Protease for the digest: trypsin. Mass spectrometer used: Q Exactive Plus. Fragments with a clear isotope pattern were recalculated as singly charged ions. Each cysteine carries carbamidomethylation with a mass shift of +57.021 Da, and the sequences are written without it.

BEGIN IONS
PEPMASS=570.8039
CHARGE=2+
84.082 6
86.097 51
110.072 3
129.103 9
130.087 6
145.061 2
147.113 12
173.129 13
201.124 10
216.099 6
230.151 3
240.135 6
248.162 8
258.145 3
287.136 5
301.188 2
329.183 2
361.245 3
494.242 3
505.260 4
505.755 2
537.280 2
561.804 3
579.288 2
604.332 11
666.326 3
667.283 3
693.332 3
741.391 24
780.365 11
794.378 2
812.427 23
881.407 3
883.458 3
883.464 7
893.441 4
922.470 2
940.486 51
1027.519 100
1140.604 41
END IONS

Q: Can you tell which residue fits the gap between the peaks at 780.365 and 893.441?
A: The difference is 113.076, which corresponds to leucine or isoleucine (L/I), residue mass 113.084.

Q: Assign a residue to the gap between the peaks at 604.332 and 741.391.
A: The distance between the peaks is 137.059, which fits the residue mass of histidine (H), 137.059.

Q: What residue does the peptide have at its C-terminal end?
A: The residue is lysine (K).

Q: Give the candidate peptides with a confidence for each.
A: ISGAAHNELTK
Estimated confidence: confident, 99%

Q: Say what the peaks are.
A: 147.113 is y1+; 248.162 is y2+; 361.245 is y3+; 604.332 is y5+; 741.391 is y6+; 812.427 is y7+; 883.464 is y8+; 940.486 is y9+; 1027.519 is y10+; 201.124 is b2+; 258.145 is b3+; 329.183 is b4+; 537.280 is b6+; 780.365 is b8+; 893.441 is b9+; 129.103 is y1-H2O+; 130.087 is y1-NH3+; 922.470 is y9-H2O+; 505.260 is y10-H2O++; 505.755 is y10-NH3++; 240.135 is b3-H2O+; 173.129 is a2+; 230.151 is a3+; 301.188 is a4+; 561.804 is p-H2O++; 1140.604 is p+; 145.061 is internal SG; 216.099 is internal SGA; 287.136 is internal SGAA; 84.082 is Imm-K-NH3; 86.097 is Imm-L/I; 110.072 is Imm-H

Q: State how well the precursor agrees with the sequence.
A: The calculated value is m/z 570.8040, and the resulting error is -0.2 ppm.

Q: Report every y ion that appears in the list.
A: y1, y2, y3, y5, y6, y7, y8, y9 and y10.

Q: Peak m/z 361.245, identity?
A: m/z 361.245 is identified as y3+, representing the last 3 residues (LTK), charge 1+.